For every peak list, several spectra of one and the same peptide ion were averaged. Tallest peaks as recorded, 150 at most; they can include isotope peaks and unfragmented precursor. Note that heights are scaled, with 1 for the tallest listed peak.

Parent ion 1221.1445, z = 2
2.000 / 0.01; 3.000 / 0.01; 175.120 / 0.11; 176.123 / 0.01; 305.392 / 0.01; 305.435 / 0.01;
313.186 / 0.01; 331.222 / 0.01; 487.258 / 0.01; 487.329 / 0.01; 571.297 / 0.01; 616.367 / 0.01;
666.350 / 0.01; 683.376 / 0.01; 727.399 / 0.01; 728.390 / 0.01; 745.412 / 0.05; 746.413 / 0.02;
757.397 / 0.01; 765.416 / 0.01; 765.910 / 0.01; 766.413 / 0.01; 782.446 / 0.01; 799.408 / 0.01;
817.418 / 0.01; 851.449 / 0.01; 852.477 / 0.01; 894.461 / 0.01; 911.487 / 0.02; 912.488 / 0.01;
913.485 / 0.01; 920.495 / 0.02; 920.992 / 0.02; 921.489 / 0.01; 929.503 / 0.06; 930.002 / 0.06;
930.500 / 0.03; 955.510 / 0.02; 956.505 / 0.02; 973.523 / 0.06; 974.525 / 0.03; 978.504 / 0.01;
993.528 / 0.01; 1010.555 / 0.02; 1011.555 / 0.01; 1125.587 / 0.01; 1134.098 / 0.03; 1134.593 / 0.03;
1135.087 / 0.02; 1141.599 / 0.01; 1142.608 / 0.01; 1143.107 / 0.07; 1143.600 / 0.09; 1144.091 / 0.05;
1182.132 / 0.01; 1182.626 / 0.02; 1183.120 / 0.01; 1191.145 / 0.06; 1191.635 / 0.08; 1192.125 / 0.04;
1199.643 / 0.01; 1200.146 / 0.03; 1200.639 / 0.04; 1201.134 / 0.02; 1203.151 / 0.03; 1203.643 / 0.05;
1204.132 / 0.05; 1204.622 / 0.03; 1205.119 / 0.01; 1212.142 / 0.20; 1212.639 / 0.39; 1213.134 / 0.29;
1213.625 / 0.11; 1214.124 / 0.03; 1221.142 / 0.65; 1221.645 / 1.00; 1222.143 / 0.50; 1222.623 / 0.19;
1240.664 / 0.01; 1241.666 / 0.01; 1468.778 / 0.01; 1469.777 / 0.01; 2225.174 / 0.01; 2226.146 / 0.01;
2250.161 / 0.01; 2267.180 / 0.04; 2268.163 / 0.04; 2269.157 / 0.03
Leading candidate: VVNVGDVVEVMVLDIDEERRR
Confidence in the match: confident
Next best: none found
Mods: none
Calculated mass: 2440.2744 Da
Source protein: Small ribosomal subunit protein bS1 (rpsA, P0AG67)
Location: 321-341
Annotation: y1 at 175.120, y2 at 331.222, y3 at 487.329, y4 at 616.367, y5 at 745.412, y7 at 973.523, y12²⁺ at 765.910, y15²⁺ at 929.503, b3 at 313.186, b7 at 683.376, b8 at 782.446, b9 at 911.487, b10 at 1010.555, b11 at 1141.599, b12 at 1240.664, b14 at 1468.778, b20 at 2267.180, b20²⁺ at 1134.098, y5-H2O at 727.399, y5-NH3 at 728.390, y7-H2O at 955.510, y12-NH3²⁺ at 757.397, y15-H2O²⁺ at 920.495, y15-NH3²⁺ at 920.992, y16-NH3²⁺ at 978.504, y19-NH3 at 2226.146, b7-NH3 at 666.350, b8-NH3 at 765.416, b9-NH3 at 894.461, b10-NH3 at 993.528, b20-NH3 at 2250.161, b20-NH3²⁺ at 1125.587, precursor-H2O²⁺ at 1212.142, precursor-NH3²⁺ at 1212.639, precursor²⁺ at 1221.142, EERR internal at 571.297, y1 isotope at 176.123, y5 isotope at 746.413, y12²⁺ isotope at 766.413, b9 isotope at 912.488, b9 2nd isotope at 913.485, y15-NH3²⁺ isotope at 921.489, y15²⁺ isotope at 930.002, y15²⁺ 2nd isotope at 930.500, y7-H2O isotope at 956.505, y7 isotope at 974.525, b10 isotope at 1011.555, b20²⁺ isotope at 1134.593, b20²⁺ 2nd isotope at 1135.087, b11 isotope at 1142.608, precursor-NH3²⁺ isotope at 1213.134, precursor-NH3²⁺ 2nd isotope at 1213.625, precursor-NH3²⁺ 3rd isotope at 1214.124, precursor²⁺ isotope at 1221.645, precursor²⁺ 2nd isotope at 1222.143, b12 isotope at 1241.666, b14 isotope at 1469.777, b20 isotope at 2268.163, b20 2nd isotope at 2269.157

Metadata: The sample material stems from Escherichia coli. For these spectra the fragmentation method was HCD.